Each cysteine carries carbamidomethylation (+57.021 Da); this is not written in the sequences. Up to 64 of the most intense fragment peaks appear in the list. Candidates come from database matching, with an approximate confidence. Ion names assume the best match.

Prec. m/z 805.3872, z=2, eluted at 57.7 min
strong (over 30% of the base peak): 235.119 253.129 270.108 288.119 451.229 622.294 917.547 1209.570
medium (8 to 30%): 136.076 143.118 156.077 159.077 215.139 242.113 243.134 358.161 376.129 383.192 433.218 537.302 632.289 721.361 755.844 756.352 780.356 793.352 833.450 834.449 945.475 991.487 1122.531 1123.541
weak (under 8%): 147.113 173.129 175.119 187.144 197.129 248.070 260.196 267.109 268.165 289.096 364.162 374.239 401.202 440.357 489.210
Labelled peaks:
mz,ion
156.077,y1
159.077,a2
187.144,int(TL-CO)
197.129,int(TL-H2O)
215.139,int(TL)
235.119,y2-H2O
248.070,int(SC)
253.129,y2
270.108,b3-H2O
288.119,b3
289.096,int(CQ)
376.129,int(SCQ)
383.192,b4-H2O
401.202,b4
433.218,y4-H2O
451.229,y4
489.210,int(LSCQ)
622.294,y6
721.361,y7
834.449,y8
945.475,y9-NH3
1122.531,y10
1123.541,y10 isotope
1209.570,y11
Peptide: DATLSCQIVGNPTPH, probability 99%
Formula: C67H108N20O24S
Theoretical neutral mass: 1608.7566 Da
Explained intensity: 69%
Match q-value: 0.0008
From protein: Obscurin (Obscn, A2AAJ9)
Location: 25-39
Protein's organism: Mus musculus
Observed mass: 1608.760 Da
Peptide ends: one end was not made by the enzyme
Order not fixed by the main ion series: D1-T3, C6-Q7, G10-N11, P12-T13

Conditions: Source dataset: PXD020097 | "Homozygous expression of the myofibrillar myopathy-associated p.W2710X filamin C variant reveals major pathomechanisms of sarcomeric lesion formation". Species sampled: Mus musculus. Proteins were subjected to digestion with trypsin. Instrument of acquisition: Q Exactive.